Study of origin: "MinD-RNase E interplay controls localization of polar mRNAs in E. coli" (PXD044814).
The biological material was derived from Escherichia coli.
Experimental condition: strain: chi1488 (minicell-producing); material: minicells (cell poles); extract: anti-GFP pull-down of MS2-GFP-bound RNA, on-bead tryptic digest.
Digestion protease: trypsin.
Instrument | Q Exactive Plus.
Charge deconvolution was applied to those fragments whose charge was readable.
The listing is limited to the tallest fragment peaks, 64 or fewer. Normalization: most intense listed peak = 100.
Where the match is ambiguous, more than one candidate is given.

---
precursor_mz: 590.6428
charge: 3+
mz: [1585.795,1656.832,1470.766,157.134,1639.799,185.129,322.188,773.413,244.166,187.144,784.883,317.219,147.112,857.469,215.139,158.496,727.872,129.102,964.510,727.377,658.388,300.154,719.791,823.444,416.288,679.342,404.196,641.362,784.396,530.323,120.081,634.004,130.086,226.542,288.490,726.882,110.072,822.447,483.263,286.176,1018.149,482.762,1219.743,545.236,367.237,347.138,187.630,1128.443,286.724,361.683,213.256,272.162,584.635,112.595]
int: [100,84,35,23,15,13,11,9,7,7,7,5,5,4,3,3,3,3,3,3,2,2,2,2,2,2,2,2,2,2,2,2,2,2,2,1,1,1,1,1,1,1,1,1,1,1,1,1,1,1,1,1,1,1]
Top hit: LADLRGQNEDQNVGIK
Certainty: 99%
Competing matches: none close
Molecular formula: C73H124N24O27; Calculated mass: 1768.9068 Da; Precursor error: -0.1 ppm; Protein match: Chaperonin GroEL (groEL, P0A6F7); Protein's organism: Escherichia coli; Observed mass: 1768.907 Da
Ions assigned: 129.102 y1-H2O | 130.086 y1-NH3 | 147.112 y1 | 157.134 a2 | 185.129 b2 | 272.162 a3 | 300.154 b3 | 317.219 y3 | 416.288 y4 | 530.323 y5 | 584.635 precursor-H2O^3+ | 641.362 y6-NH3 | 658.388 y6 | 679.342 y12^2+ | 726.882 y13-H2O^2+ | 727.377 y13-NH3^2+ | 727.872 y13-NH3^2+ iso1 | 773.413 y7 | 784.396 y14-H2O^2+ | 784.883 y14-NH3^2+ | 1470.766 y13 | 1585.795 y14 | 1639.799 y15-NH3 | 1656.832 y15